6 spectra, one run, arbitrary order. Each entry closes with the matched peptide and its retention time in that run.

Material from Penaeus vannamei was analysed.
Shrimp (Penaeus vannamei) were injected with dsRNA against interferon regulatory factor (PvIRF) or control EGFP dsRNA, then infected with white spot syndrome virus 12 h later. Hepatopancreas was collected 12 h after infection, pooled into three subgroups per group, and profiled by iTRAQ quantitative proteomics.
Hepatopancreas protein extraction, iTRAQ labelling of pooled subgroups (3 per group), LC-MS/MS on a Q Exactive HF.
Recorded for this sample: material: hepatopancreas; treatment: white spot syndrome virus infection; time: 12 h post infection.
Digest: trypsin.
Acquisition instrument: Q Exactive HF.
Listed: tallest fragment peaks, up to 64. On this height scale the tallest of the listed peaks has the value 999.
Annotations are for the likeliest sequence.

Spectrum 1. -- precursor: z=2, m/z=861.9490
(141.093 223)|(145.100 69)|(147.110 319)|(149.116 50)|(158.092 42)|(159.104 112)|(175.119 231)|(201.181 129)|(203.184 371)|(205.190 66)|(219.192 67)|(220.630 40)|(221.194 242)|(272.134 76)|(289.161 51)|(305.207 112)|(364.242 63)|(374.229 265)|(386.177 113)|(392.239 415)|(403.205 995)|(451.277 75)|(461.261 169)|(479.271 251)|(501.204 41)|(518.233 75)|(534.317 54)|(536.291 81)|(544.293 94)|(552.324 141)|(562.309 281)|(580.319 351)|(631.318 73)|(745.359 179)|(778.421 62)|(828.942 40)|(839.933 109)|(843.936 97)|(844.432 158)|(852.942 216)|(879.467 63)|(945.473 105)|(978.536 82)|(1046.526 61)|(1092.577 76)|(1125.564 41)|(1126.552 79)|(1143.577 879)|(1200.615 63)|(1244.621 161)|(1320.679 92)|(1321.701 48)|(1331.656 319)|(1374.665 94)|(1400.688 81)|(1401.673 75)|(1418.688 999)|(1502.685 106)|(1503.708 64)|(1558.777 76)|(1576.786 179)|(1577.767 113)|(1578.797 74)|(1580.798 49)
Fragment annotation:
ion	m/z
y1 +R	175.119
y2 +N	289.161
y3 +N	403.205
y4 +D	518.233
y5 +L	631.318
y6 +N	745.359
y7 +V	844.432
y8 +T	945.473
y9 +T	1046.526
y10 +P	1143.577
y11 +T	1244.621
y12 +S	1331.656
b1 +[+304.2054]-S	392.239
b2 +S	479.271
b3 +T	580.319
b5 +PT	778.421
b6 +T	879.467
b7 +V	978.536
b8 +N	1092.577
b10 +LD	1320.679
y1-NH3	158.092
y2-NH3	272.134
y3-NH3	386.177
y4-NH3	501.204
y10-H2O	1125.564
y10-NH3	1126.552
b2-H2O	461.261
b3-H2O	562.309
a2	451.277
a3	552.324
parent-H2O^2	852.942
Peptide call: [+304.2054]-SSTPTTVNLDNNR
Probability: 0.99
RT (min): 25.2

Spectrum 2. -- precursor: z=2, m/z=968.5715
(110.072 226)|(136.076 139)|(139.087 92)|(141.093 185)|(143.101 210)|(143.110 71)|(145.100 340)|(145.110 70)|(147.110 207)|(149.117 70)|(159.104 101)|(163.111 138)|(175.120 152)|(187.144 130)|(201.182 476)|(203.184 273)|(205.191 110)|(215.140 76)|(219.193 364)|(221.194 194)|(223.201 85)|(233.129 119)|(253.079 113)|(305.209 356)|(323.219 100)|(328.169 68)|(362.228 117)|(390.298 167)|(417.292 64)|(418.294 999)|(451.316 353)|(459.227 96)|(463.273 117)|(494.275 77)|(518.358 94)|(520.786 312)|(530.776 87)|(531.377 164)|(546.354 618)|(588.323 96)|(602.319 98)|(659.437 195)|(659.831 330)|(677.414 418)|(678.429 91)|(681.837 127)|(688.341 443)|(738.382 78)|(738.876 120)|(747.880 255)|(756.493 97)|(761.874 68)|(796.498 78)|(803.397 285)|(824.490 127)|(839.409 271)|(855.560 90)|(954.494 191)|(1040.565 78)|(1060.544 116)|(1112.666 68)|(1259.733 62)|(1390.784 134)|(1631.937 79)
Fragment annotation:
ion	m/z
y1 +K[+304.2054]	451.316
y3 +PE	677.414
y4 +F	824.490
y9	1390.784
b1 +[+304.2054]-I	418.294
b2 +Q	546.354
b4 +PI	756.493
b5 +V	855.560
b7 +QE	1112.666
b8 +F	1259.733
a1	390.298
a2	518.358
Peptide call: [+304.2054]-IQPIVQEFPEK[+304.2054]
Probability: 0.99
RT (min): 44.4

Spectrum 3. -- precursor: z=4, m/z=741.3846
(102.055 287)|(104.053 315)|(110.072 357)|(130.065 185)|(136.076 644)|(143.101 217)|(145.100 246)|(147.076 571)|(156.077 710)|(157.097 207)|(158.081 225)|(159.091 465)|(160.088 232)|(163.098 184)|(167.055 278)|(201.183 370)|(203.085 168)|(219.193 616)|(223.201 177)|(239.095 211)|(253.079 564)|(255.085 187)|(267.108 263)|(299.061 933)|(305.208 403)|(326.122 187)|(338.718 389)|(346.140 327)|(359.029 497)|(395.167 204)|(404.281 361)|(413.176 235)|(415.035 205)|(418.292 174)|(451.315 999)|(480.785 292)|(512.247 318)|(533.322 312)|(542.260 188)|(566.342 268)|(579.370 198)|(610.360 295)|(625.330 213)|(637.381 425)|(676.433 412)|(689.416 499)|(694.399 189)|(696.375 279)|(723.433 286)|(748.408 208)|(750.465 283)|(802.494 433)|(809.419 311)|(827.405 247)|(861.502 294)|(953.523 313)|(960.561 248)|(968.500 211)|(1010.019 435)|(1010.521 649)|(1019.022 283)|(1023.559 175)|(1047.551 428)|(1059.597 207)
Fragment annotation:
ion	m/z
y1 +H	156.077
y3 +EQ	413.176
y4 +V	512.247
y5 +L	625.330
y6 +A	696.375
y7 +M	827.405
b1 +[+304.2054]-V	404.281
b2 +E	533.322
b4 +VG	689.416
b5 +L	802.494
b16^2	968.500
b17^2 +T	1019.022
y2-NH3	267.108
y3-H2O	395.167
b17-H2O^2	1010.019
immonium E	102.055
immonium M	104.053
immonium H	110.072
b17-H2O^2 M+1	1010.521
Peptide call: [+304.2054]-VEVGLVEDGPVHGDLDTVMALVEQH
Probability: 0.99
RT (min): 55.6

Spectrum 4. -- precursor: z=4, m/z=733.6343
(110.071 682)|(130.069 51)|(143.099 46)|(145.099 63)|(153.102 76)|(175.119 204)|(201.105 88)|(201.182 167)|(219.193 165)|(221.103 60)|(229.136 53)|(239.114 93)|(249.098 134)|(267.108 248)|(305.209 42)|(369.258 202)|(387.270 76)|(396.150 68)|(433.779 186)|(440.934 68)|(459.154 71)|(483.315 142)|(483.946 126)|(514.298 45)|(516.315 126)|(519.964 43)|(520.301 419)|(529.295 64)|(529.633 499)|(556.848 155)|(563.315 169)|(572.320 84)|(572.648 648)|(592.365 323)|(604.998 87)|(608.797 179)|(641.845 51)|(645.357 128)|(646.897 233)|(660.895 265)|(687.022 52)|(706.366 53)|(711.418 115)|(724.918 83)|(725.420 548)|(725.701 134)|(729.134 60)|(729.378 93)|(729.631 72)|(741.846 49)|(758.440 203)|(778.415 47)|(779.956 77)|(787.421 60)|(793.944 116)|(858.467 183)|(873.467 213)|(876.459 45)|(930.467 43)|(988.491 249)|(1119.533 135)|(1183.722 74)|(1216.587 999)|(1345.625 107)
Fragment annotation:
ion	m/z
y1 +R	175.119
y3 +IV	387.270
y4 +E	516.315
y5 +E	645.357
y6 +L	758.440
y7 +D	873.467
y8 +D	988.491
y9 +M	1119.533
y10 +P	1216.587
y10^2	608.797
y11 +E	1345.625
y12^2 +H	741.846
b1^2 +[+304.2054]-K[+304.2054]	369.258
b2^2 +E	433.779
b3^2 +V	483.315
b4^2 +F	556.848
b5 +A	1183.722
b5^2	592.365
b6^2 +H	660.895
b6^3	440.934
b7^2 +E	725.420
b7^3	483.946
b8^2 +H	793.944
b8^3	529.633
b9^2 +E	858.467
b9^3	572.648
b10^3 +P	604.998
b12^3 +MD	687.022
parent-H2O^4	729.134
parent-NH3^4	729.378
int HE-CO	239.114
int HE-H2O	249.098
int HE	267.108
int EHE	396.150
int PMDD	459.154
immonium H	110.071
intact tag	305.209
parent-NH3^4 M+1	729.631
Peptide call: [+304.2054]-K[+304.2054]EVFAHEHEPMDDLEEIVR
Probability: 0.99
RT (min): 43.1

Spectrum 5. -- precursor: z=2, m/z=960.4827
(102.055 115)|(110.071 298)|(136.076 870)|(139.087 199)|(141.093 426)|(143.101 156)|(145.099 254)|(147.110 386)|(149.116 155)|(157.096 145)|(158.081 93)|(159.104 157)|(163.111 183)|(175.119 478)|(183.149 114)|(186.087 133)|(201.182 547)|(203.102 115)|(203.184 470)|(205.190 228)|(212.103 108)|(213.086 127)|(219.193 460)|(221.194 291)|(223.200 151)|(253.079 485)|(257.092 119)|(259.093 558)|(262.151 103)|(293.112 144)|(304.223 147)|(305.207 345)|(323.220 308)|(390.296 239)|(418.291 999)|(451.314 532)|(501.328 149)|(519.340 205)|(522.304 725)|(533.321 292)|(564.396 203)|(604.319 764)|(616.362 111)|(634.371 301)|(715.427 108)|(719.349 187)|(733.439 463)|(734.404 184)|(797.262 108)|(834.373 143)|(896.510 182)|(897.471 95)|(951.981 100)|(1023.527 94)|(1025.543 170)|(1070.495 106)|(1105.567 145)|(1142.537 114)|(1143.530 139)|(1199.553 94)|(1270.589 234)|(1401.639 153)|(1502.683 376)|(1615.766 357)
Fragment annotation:
ion	m/z
y1 +R	175.119
y2 +S	262.151
y4 +FI	522.304
y9	1142.537
y11 +GA	1270.589
y12 +M	1401.639
y13 +T	1502.683
b1 +[+304.2054]-L	418.291
b2 +T	519.340
b7	1023.527
b2-H2O	501.328
a1	390.296
parent-NH3^2	951.981
immonium Y	136.076
Peptide call: [+304.2054]-LTMGAMNYPDFISR
Probability: 0.99
RT (min): 51.1

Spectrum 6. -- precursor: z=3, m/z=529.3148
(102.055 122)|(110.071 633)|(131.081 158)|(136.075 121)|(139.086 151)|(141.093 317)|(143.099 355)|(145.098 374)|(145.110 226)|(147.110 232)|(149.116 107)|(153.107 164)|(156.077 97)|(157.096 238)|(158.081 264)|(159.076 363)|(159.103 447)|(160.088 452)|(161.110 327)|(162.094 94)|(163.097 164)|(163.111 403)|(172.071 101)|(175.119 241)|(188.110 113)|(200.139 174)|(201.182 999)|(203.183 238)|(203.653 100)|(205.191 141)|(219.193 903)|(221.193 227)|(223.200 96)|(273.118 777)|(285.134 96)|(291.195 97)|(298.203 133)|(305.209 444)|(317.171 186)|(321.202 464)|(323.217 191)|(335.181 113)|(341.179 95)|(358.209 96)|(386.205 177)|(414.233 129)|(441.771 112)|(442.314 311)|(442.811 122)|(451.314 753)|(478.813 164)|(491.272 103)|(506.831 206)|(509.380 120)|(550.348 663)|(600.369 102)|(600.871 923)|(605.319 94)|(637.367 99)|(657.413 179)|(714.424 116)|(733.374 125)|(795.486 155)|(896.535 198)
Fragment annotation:
ion	m/z
y1 +K[+304.2054]	451.314
y2^2 +K[+304.2054]	442.314
y3^2 +E	506.831
y4^2 +S	550.348
y5^2 +T	600.871
y6^2 +L	657.413
b2 +TG	159.076
b3 +N	273.118
b4 +L	386.205
a2	131.081
a4	358.209
immonium E	102.055
intact tag	305.209
Peptide call: TGNLTSEK[+304.2054]K[+304.2054]
Probability: 0.99
RT (min): 18.1